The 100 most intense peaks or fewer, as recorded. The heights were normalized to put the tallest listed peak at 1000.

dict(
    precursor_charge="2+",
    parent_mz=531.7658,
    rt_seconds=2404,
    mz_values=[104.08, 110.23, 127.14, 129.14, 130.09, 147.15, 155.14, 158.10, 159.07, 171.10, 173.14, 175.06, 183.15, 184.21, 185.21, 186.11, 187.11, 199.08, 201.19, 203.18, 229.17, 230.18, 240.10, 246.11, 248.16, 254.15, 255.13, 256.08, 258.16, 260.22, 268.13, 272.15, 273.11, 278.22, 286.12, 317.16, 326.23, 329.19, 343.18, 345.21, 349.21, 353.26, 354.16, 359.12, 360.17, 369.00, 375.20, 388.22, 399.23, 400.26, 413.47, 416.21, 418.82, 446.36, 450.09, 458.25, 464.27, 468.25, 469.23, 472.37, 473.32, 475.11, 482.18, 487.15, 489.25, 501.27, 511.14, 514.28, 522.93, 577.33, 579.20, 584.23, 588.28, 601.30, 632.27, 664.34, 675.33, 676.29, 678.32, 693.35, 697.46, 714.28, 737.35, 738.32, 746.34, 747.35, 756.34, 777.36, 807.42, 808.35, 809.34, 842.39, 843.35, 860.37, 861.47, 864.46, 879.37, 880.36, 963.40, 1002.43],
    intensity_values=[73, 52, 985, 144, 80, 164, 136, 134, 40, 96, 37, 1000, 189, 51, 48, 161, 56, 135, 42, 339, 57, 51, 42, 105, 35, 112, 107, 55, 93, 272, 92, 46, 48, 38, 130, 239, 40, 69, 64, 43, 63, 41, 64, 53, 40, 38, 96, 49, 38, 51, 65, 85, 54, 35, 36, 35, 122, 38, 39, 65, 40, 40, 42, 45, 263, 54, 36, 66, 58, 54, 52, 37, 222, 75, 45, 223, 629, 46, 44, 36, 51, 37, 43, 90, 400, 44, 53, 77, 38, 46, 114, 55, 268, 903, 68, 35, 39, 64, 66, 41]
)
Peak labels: y1 at 147.15, y2 at 260.22, y3 at 375.20, y4 at 489.25, y5 at 588.28, y6 at 675.33, y7 at 746.34, y8 at 860.37, b2 at 203.18, b3 at 317.16, b4 at 388.22, b5 at 475.11, y1-H2O at 129.14, y8-H2O at 842.39, y8-NH3 at 843.35, b5-NH3 at 458.25, a2 at 175.06, imm(M) at 104.08, y6 13C at 676.29, y7 13C at 747.35, y8 13C at 861.47
Sequences that fit:
1. AMNASVNDLK [99%]
Precursor error: -0.5 ppm
Cleavages seen: 8 of 9
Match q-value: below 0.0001
Precursor neutral mass: 1061.517 Da
Residues the ladder does not order: A1-M2

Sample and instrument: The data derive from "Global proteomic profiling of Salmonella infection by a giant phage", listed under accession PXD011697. Sample species: Salmonella phage SPN3US. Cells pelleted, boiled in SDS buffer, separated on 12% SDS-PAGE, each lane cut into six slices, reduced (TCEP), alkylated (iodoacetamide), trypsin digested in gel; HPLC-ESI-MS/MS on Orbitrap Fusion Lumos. Sample details: material: cells; medium: M9CA medium with glucose. Enzyme used for proteolysis: trypsin. Measurements were performed with Orbitrap Fusion Lumos as the instrument. Fragments were measured at unit resolution, so match them within 0.5 m/z.